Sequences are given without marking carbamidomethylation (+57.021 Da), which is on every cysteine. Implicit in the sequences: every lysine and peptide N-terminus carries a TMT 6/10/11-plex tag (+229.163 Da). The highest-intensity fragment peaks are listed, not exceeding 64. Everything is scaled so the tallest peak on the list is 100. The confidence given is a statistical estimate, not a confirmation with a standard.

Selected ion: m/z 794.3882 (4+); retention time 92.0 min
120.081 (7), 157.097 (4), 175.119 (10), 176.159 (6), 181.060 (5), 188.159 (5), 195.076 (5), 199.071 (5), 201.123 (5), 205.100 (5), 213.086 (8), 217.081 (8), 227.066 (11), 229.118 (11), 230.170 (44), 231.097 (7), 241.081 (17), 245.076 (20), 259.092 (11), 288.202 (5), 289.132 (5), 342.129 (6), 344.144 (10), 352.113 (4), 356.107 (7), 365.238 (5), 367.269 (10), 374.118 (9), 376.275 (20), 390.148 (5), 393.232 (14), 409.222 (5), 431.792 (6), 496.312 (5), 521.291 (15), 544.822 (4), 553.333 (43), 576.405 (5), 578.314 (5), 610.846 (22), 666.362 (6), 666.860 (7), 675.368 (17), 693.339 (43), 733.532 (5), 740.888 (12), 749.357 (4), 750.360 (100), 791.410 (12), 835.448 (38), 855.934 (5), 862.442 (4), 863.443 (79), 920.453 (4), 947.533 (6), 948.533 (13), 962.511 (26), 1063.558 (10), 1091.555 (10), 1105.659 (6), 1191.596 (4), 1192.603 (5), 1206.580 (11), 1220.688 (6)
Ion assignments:
376.275 → y1
733.532 → y2
367.269 → y2²⁺
431.792 → y3²⁺
496.312 → y4²⁺
1105.659 → y5
553.333 → y5²⁺
1220.688 → y6
610.846 → y6²⁺
675.368 → y7²⁺
740.888 → y8²⁺
791.410 → y9²⁺
855.934 → y10²⁺
920.453 → y11²⁺
393.232 → b1
521.291 → b2
578.314 → b3
693.339 → b4
750.360 → b5
863.443 → b6
962.511 → b7
1091.555 → b8
1206.580 → b9
544.822 → y5-NH3²⁺
666.362 → y7-H2O²⁺
666.860 → y7-NH3²⁺
365.238 → a1
835.448 → a6
1063.558 → a8
201.123 → internal-VE-CO
213.086 → internal-ET-H2O
217.081 → internal-ED-CO
227.066 → internal-ED-H2O
229.118 → internal-VE
231.097 → internal-ET
241.081 → internal-EE-H2O
245.076 → internal-ED
259.092 → internal-EE
344.144 → internal-VED
356.107 → internal-EDE-H2O
374.118 → internal-EDE
230.170 → tag ion
What it could be:
* YQGDGIVEDEEETMEN[Deamidated]NEEKK 98%
PTMs: deamidation on N16 | Calculated monoisotopic mass: 3173.5167 Da | Precursor error: +2.2 ppm | Intensity explained: 85% | Bond coverage: 20 of 20 | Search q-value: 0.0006

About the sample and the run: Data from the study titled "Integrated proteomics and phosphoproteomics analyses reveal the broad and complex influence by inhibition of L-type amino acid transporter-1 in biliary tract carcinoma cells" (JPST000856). Taxonomy: Homo sapiens. Protein digestion was performed with trypsin. MS/MS acquired on Q Exactive.